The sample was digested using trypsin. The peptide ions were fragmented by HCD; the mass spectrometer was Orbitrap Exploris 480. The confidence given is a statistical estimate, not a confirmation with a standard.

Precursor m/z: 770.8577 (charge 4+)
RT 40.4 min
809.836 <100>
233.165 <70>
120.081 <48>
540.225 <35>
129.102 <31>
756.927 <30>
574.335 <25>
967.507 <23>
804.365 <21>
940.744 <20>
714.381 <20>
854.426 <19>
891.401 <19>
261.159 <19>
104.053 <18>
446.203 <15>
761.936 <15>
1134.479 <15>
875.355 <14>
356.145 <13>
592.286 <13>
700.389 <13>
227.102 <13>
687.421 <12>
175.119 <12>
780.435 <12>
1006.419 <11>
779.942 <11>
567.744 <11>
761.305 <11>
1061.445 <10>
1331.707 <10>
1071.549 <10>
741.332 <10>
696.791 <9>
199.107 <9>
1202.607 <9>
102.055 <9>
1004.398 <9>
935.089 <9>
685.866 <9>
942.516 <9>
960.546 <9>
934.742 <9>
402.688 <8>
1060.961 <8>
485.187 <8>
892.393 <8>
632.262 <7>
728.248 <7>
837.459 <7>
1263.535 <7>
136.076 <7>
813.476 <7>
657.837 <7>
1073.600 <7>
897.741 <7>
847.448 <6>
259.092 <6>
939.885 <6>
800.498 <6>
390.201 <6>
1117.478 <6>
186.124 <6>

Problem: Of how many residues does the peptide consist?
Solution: It has 27 residues.

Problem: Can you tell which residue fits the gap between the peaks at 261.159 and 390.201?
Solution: The spacing comes out at 129.042. That corresponds to glutamate (E), residue mass 129.043.

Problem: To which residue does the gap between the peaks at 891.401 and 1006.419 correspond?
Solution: Subtraction gives 115.018, which matches the residue mass of aspartate (D) (115.027).

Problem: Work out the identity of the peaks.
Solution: {"809.836": "y15^2", "233.165": "a2", "120.081": "Imm-F", "540.225": "y15^3", "804.365": "y7", "940.744": "y25^3", "891.401": "y8", "261.159": "b2", "104.053": "Imm-M", "446.203": "y8^2", "1134.479": "y11", "875.355": "y16^2", "356.145": "int(PEE)", "592.286": "y5", "227.102": "int(PE)", "175.119": "y1", "1006.419": "y9", "567.744": "y11^2", "761.305": "y14^2", "1331.707": "b11", "696.791": "y13^2", "199.107": "int(PE-CO)", "102.055": "Imm-E", "1004.398": "y18^2", "942.516": "b8-H2O", "960.546": "b8", "402.688": "y7^2", "485.187": "int(PEEE)", "632.262": "y12^2", "1263.535": "y12", "657.837": "b11-NH3^2", "897.741": "y24^3", "847.448": "b7", "259.092": "int(EE)", "939.885": "y17^2", "390.201": "b3", "1117.478": "y20^2", "186.124": "int(GK)"}

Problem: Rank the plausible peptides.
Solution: FIETIDKLLEEMPEEEGADSPDGKCER [very high]

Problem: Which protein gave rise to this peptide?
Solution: Uncharacterized protein (Amuc_0570, B2UPD0), residues 74 to 100.

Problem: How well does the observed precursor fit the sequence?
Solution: The deviation from the calculated m/z of 770.8573 is +0.5 ppm.

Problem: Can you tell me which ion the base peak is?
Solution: The signal at m/z 809.836 is annotated y15^2: the last 15 residues (PEEEGADSPDGKCER), charge 2+.

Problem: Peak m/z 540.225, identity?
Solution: That's y15^3 at m/z 540.225, in other words the last 15 residues (PEEEGADSPDGKCER), charge 3+.